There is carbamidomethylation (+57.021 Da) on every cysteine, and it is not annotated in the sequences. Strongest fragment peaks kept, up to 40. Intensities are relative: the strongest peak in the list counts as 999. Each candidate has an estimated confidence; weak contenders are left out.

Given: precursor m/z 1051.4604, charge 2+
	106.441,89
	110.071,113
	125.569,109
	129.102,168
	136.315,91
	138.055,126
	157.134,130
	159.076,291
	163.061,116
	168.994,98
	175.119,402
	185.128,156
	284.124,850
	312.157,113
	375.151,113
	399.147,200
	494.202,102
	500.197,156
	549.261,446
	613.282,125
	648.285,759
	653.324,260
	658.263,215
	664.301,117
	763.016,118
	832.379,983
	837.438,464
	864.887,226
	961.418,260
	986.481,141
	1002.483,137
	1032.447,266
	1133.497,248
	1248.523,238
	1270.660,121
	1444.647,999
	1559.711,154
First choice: SATDPADPVDTAEPADSGTER [99%]
Modifications: none; Calculated mass: 2100.9084 Da; Matched intensity: 59%; Backbone bonds with an ion: 10 of 20; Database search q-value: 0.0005; Species: Homo sapiens; Order taken from the database: S1-A2, T3-D4, P5-D7, P8-V9, P14-D16, S17-E20
Fragment annotation: 159.076 (b2); 175.119 (y1); 284.124 (internal DPA); 312.157 (internal DPV); 375.151 (b4); 399.147 (internal DPAD); 549.261 (y5); 613.282 (internal PVDTAE); 658.263 (b7); 832.379 (y8); 961.418 (y9); 1032.447 (y10); 1133.497 (y11); 1248.523 (y12); 1444.647 (y14)

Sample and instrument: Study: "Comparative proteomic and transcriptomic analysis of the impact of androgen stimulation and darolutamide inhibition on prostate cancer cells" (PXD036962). Sample from Homo sapiens. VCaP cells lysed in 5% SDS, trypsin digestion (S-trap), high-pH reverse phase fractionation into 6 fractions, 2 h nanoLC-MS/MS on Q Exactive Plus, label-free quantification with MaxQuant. Sample details: strain: VCaP; material: prostate cancer cell line. Digestion was done with trypsin. Acquisition: HCD on Q Exactive Plus.